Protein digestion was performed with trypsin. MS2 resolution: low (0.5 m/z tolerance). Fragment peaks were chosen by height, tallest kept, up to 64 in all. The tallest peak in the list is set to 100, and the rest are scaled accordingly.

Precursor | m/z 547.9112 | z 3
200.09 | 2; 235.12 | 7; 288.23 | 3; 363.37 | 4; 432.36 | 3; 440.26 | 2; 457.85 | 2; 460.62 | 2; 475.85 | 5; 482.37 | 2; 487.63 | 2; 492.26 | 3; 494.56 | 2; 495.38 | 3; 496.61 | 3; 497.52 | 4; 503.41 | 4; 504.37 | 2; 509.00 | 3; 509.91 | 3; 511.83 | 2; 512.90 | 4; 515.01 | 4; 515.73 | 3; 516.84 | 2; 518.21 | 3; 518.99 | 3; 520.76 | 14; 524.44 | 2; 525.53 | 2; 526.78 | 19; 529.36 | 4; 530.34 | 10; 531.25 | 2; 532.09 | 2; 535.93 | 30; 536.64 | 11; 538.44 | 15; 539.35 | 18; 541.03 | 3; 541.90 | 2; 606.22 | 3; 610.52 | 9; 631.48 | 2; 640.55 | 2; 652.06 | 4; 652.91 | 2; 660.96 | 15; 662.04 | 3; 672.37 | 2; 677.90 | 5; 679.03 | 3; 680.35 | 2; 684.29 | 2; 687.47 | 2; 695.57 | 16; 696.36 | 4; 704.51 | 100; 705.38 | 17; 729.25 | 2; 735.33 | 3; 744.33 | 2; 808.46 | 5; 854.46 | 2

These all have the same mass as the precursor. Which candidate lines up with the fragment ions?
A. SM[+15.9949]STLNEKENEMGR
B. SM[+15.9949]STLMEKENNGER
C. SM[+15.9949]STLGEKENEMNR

Final answer: A, SM[+15.9949]STLNEKENEMGR. Tally of matched b and y ions: 14 for A, 6 for B and 7 for C.

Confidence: almost certain
Fragment assignments:
235.12,b2
363.37,y3
432.36,y7 2+
492.26,y4
606.22,y5
610.52,y10 2+
640.55,b11 2+
660.96,y11 2+
695.57,y12-H2O 2+
704.51,y12 2+
735.33,y6